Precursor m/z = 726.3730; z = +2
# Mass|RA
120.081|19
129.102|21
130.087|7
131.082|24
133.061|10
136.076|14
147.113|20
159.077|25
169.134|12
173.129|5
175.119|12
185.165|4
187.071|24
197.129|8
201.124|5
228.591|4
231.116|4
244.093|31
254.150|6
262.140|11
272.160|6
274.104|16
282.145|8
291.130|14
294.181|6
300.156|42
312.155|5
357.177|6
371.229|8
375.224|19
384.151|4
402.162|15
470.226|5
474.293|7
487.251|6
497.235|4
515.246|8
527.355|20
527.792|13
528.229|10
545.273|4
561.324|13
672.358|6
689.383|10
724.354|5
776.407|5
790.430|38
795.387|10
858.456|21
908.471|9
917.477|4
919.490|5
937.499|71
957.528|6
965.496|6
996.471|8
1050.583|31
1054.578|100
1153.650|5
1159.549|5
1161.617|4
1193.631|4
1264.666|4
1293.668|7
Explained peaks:
ion	m/z
F immonium	120.08
y1-H2O	129.10
y1-NH3	130.09
a2	131.08
y1	147.11
b2	159.08
internal AD	187.07
internal DQ	244.09
y2	262.14
b3	274.10
internal DQL	357.18
y3	375.22
b4-H2O	384.15
b4	402.16
y4	474.29
a5	487.25
b5-H2O	497.24
b5	515.25
y5	561.32
y6-NH3	672.36
y6	689.38
y7	790.43
y8-H2O	919.49
y8	937.50
y9	1050.58
y10-NH3	1161.62
y11	1293.67
Likeliest peptide: SADQLFTQSVLDK
How sure: firm, 99%
Theoretical neutral mass: 1450.7304 Da
Bonds covered: 11 of 12
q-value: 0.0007
Protein match: Probable helicase with zinc finger domain (HELZ, P42694)
Residues: 437-449
Organism: Homo sapiens
Precursor neutral mass: 1450.731 Da
Peptide ends: one end was not made by the enzyme

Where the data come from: Sample species: Homo sapiens. Sample details: material: stress granule immunoprecipitate; genotype: FUS P525L; treatment: anti-GFP pull-down (GFP-G3BP1); stress: sodium arsenite 0.5 mM. Protease used: trypsin. Fragmentation was carried out by HCD, with Orbitrap Exploris 480 as the instrument.